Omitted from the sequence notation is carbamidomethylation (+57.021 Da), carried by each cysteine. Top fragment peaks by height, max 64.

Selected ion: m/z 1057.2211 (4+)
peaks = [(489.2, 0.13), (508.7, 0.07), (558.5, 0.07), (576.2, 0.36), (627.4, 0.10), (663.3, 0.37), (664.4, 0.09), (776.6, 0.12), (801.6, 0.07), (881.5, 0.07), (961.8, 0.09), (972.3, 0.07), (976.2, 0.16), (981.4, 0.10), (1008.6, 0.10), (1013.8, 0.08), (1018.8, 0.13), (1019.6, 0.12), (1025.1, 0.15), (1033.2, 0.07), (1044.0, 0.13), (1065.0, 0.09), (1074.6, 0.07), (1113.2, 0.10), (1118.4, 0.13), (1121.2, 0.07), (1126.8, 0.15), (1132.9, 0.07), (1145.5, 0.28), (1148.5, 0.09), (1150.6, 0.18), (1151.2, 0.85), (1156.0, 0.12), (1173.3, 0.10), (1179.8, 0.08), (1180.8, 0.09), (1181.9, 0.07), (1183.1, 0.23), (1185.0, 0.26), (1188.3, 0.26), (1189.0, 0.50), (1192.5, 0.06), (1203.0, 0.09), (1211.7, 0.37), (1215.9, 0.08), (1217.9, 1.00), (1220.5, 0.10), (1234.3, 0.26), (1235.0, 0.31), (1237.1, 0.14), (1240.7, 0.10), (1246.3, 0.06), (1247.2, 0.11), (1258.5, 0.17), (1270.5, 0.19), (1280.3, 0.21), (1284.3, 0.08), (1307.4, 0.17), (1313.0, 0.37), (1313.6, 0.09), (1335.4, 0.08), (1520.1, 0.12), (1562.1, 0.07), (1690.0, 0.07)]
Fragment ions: 489.2 y4; 576.2 y5; 663.3 y6; 664.4 y6 iso1; 776.6 y7; 881.5 b8; 976.2 b27 3+; 1013.8 b28 3+; 1074.6 y10; 1118.4 y20 2+ or b32-H3PO4 3+; 1151.2 b32 3+; 1189.0 b33 3+; 1217.9 b34 3+; 1270.5 b36 3+; 1313.0 b37 3+; 1520.1 b28 2+; 1690.0 b31 2+
Matches: {"AAS[Phospho]EQQADASGGDS[Phospho]PKDESKPPYSYAQLIVQAISSAQDR": "very weak", "AASEQQADASGGDS[Phospho]PKDESKPPYS[Phospho]YAQLIVQAISSAQDR": "very weak", "AASEQQADASGGDS[Phospho]PKDES[Phospho]KPPYSYAQLIVQAISSAQDR": "very weak", "AASEQQADAS[Phospho]GGDS[Phospho]PKDESKPPYSYAQLIVQAISSAQDR": "very weak"}
Too few site-determining ions to place the modification firmly.
Observed mass: 4224.855 Da

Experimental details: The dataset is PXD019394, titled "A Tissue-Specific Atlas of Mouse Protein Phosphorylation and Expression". Origin (species): Mus musculus. For digestion, trypsin was used. Spectra from LTQ Orbitrap, fragmentation method CID. MS2 resolution: low (0.5 m/z tolerance).